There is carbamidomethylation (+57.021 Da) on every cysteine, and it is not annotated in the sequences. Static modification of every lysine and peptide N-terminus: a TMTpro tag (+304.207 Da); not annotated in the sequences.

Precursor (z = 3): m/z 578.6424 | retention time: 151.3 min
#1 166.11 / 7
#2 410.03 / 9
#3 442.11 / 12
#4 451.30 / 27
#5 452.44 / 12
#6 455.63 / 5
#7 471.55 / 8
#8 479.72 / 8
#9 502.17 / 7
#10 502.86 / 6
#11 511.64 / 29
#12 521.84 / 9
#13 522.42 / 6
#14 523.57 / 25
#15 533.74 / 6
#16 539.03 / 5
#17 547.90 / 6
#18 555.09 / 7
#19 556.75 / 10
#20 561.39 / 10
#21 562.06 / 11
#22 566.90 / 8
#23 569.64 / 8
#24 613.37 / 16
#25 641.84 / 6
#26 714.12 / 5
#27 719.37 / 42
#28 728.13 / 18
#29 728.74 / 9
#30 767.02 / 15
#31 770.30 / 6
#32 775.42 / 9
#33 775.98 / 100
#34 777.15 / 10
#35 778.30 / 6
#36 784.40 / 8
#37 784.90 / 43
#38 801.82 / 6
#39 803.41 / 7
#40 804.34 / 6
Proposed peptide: FCTGLTQIETLF [90%]
Mods: only the fixed ones | Theoretical neutral mass: 1732.9030 Da | Backbone bonds with an ion: 5 of 11 | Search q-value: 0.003 | Protein's organism: Mus musculus | Measured neutral mass: 1732.905 Da | Cleavage: one end was not made by the enzyme | Residues whose order the peaks leave open: F1-G4, L5-Q7, E9-T10
Fragment assignments:
775.98	b11-H2O++
784.90	b11++
719.37	b10-H2O++
613.37	b8++
556.75	b7++
728.74	b10++
166.11	y1
770.30	b4
547.90	b7-H2O++

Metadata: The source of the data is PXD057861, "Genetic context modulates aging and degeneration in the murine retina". The sample is from Mus musculus. Sample conditions: material: retina; mixed conditions: nine mouse strains at 4, 12 and 18 months, both sexes, plus pooled carrier channel. Enzyme: trypsin. The instrument was Orbitrap Eclipse, and the fragmentation method was CID. Fragments were measured at unit resolution, so match them within 0.5 m/z.